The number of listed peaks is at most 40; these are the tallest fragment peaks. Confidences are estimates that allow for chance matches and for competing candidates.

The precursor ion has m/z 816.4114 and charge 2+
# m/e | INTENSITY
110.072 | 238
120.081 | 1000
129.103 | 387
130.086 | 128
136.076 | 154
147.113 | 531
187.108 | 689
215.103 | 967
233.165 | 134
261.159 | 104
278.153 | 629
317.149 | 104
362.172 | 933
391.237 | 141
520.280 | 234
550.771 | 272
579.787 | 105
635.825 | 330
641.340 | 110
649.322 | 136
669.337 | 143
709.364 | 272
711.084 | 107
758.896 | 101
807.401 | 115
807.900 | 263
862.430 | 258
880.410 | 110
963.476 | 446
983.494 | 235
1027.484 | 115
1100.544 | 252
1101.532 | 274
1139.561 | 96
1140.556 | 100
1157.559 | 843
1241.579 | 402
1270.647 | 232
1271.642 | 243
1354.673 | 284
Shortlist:
1) DVFLGHTNVEELMK: 0.99
Mods: none
Elemental formula: C72H114N18O23S
Theoretical neutral mass: 1630.8025 Da
From protein: Complement C1r subcomponent (C1R, P00736)
Annotated peaks:
120.081	Imm-F
215.103	b2
362.172	b3
1157.559	y10
187.108	a2
278.153	y2
147.113	y1
963.476	y8
1241.579	b11
129.103	y1-H2O
635.825	y11++
1354.673	b12
550.771	y9++
709.364	y12++
807.900	prec-NH3++
862.430	y7
1100.544	y9
1271.642	y11 M+1
110.072	Imm-H
983.494	b9
520.280	y4
1270.647	y11
669.337	b6
391.237	y3
649.322	y5
233.165	internal FL-CO
130.086	y1-NH3
807.401	prec-H2O++
641.340	a6
261.159	internal FL
758.896	y13++
1140.556	y10-H2O M+1
1139.561	y10-H2O

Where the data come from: The specimen is from Homo sapiens. Fragmentation by HCD.